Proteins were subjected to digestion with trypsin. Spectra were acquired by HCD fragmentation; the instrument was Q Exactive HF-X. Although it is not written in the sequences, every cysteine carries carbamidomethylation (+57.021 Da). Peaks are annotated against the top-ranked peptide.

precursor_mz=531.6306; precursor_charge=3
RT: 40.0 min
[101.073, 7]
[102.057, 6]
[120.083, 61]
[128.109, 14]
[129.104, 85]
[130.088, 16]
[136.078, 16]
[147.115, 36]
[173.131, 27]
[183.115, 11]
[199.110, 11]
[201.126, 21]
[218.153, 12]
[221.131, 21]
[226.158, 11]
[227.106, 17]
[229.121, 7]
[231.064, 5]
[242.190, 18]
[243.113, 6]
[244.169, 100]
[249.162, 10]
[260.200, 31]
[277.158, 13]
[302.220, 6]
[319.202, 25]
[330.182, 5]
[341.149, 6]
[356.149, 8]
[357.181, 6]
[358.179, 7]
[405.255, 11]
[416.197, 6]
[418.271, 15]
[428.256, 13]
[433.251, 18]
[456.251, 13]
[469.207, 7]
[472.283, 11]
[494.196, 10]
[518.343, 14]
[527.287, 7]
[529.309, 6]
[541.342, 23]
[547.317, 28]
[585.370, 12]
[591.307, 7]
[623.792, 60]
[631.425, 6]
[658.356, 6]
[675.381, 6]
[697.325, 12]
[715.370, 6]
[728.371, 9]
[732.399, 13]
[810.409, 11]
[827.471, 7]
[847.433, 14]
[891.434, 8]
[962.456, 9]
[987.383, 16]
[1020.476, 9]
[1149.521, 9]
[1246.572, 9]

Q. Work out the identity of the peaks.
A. y1-18 (129.104); y1 (147.115); y5 (547.317); y3 (319.202); y2-17 (201.126); b2 (242.190); y1-17 (130.088); imm Y (136.078); y4 (418.271); y8 (847.433); b4 (518.343); y7 (732.399); y2 (218.153); b3 (405.255); y9 (962.456); imm Q (101.073); imm E (102.057); y7-17 (715.370); y6-17 (658.356); b5 (631.425); y5-18 (529.309); y6 (675.381); internal QEV (357.181)

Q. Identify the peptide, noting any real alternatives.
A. LKYLIDDGQEVTAK [99%]
Likely co-fragmented peptide: VTFPEEYHSEDLK (3+), giving y2 (260.200); y5 (591.307); y6 (728.371); y7 (891.434); y8 (1020.476); y9 (1149.521); y10 (1246.572)